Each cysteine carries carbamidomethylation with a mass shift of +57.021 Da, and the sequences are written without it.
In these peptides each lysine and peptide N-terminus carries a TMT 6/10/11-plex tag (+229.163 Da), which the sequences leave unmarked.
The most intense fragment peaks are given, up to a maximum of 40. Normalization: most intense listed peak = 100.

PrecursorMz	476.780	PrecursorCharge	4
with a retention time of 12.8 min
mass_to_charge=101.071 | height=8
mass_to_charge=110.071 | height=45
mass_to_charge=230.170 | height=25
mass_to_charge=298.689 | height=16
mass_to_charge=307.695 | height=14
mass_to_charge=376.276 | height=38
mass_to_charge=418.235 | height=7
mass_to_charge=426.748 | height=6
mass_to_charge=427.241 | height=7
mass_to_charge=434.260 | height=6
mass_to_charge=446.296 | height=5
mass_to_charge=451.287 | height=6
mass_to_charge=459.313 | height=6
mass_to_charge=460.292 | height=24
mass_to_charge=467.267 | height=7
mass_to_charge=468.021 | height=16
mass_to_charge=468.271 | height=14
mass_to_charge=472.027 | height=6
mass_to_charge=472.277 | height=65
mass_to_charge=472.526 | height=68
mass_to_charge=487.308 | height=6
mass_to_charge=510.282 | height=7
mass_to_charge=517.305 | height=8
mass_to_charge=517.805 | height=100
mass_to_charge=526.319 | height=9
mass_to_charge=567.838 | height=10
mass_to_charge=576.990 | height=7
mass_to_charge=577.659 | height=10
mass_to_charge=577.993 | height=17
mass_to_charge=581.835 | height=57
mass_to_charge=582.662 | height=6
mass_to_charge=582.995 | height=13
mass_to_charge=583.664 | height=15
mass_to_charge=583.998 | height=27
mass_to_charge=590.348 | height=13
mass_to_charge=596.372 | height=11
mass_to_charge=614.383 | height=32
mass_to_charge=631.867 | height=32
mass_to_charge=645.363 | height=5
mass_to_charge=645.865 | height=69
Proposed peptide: FGQKDQQHTK
Match confidence: confident
Molecular formula: C76[13C]12H141N20[15N]3O23 | Monoisotopic mass: 1903.0884 Da | Matched intensity: 72% | Bonds covered: 6 of 9 | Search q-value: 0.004 | Species: Homo sapiens | Precursor neutral mass: 1903.091 Da | Peptide ends: one end was not made by the enzyme
Labelled peaks: Q immonium at 101.071 | H immonium at 110.071 | tag ion at 230.170 | y3-H2O++ at 298.689 | y3++ at 307.695 | y1 at 376.276 | y5-H2O++ at 426.748 | y5-NH3++ at 427.241 | b2 at 434.260 | b4-H2O++ at 451.287 | y2-H2O at 459.313 | b4++ at 460.292 | precursor-H2O++++ at 472.277 | precursor-NH3++++ at 472.526 | b9+++ at 510.282 | b5++ at 517.805 | b6++ at 581.835 | y3-H2O at 596.372 | y3 at 614.383 | b7++ at 645.865

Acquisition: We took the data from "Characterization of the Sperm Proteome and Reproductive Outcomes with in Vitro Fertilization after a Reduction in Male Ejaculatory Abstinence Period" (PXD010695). This one is from Homo sapiens. Experimental condition: material: sperm from semen; clinical group: normal. Digestion enzyme: trypsin. The fragmentation method was HCD, and the measurements were made on Orbitrap Fusion.